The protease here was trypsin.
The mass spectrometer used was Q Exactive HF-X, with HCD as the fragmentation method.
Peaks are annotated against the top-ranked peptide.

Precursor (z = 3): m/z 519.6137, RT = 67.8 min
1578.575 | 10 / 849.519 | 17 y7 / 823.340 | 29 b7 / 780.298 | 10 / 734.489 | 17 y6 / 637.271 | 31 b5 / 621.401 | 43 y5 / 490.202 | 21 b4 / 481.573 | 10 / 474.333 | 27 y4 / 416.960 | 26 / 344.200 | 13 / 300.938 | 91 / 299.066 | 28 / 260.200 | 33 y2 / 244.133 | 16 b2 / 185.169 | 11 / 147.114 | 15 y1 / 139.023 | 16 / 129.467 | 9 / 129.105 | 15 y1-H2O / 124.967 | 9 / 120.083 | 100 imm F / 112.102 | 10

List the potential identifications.
KDDMFADLFTLLK (99%)

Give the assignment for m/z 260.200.
m/z 260.200 = y2; the last 2 residues (LK), charge 1+.

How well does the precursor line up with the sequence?
The m/z calculates to 519.6058, so the error is +15.2 ppm.

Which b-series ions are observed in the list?
b2, b4, b5 and b7.

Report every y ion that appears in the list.
y1, y2, y4, y5, y6 and y7.